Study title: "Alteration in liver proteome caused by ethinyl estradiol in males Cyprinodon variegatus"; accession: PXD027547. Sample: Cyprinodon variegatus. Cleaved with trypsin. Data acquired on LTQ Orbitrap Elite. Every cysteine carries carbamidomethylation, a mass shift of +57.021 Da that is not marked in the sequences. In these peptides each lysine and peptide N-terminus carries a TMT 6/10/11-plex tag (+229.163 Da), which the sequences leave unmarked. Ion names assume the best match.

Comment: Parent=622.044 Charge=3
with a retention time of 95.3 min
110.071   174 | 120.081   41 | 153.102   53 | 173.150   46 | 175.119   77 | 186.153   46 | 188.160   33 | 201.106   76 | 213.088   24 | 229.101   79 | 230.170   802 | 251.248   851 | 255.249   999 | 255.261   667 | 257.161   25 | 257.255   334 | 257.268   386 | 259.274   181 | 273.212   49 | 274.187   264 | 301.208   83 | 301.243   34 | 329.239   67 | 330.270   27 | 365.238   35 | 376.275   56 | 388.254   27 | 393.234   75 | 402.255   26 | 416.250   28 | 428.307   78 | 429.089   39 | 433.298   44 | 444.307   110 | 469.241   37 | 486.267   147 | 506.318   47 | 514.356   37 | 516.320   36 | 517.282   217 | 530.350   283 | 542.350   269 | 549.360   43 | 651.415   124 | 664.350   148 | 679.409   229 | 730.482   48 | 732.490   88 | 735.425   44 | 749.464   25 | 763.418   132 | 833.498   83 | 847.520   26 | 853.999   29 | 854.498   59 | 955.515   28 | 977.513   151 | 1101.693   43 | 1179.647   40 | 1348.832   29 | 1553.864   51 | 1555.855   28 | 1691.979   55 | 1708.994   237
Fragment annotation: 376.275 is y1 | 433.298 is y2 | 530.350 is y3 | 444.307 is y4++ | 301.208 is b1 | 402.255 is b2 | 517.282 is b3 | 664.350 is b4 | 763.418 is b5 | 977.513 is b7 | 542.350 is y6-H2O++ | 273.212 is a1 | 735.425 is a5 | 120.081 is Imm-F | 230.170 is whole tag
Interpretation: ATDFVVDKPGK
Confidence: firm
Could also be: none found
Mods: only the fixed ones
Explained intensity: 28%
Backbone bonds with an ion: 9 of 10
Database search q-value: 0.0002
From protein: Isocitrate dehydrogenase [NADP] (A0A3Q2DA04)
Location: 183-193
Order not fixed by the main ion series: V6-D7